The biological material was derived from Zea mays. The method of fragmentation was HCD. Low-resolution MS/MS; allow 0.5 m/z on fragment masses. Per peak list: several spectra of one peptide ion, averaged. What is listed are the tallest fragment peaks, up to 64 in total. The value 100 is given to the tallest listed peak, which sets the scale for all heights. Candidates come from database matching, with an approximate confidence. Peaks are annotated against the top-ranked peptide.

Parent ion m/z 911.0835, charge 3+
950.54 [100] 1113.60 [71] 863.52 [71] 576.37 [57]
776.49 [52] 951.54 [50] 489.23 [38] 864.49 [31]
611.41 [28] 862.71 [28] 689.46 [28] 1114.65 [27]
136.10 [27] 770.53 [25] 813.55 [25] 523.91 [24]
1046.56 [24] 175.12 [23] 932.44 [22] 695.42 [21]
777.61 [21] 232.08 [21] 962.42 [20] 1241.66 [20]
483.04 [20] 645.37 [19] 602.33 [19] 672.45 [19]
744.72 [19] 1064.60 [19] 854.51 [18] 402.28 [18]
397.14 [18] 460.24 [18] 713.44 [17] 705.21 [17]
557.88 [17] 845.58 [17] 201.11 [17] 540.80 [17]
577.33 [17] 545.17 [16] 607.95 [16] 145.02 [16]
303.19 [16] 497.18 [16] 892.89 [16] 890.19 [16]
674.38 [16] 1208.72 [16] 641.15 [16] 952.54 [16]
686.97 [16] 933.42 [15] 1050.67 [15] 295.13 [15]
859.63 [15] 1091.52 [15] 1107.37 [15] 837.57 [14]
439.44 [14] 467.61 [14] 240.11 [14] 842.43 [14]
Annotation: 175.12 (y1) | 232.08 (y2) | 402.28 (y4) | 489.23 (y5) | 576.37 (y6) | 689.46 (y7) | 776.49 (y8) | 863.52 (y9) | 950.54 (y10) | 1113.60 (y11) | 1241.66 (y12) | 713.44 (y14 2+) | 145.02 (b2) | 962.42 (b9) | 1091.52 (b10) | 672.45 (y7-NH3) | 1046.56 (y22-H3PO4 2+) | 611.41 (b6-H3PO4) | 1064.60 (b11-H3PO4) | 842.43 (b17-H3PO4 2+) | 136.10 (Y immonium) | 577.33 (y6 M+1) | 777.61 (y8 M+1) | 864.49 (y9 M+1) | 951.54 (y10 M+1) | 1114.65 (y11 M+1)
Match: GSLFHS[+79.9663]PGVEASGPSQYSSSLSSGLGR - 95%
Modifications: phosphorylation on S6
Elemental formula: C113H176N33O44P
Calculated mass: 2730.2287 Da
Bonds covered: 15 of 26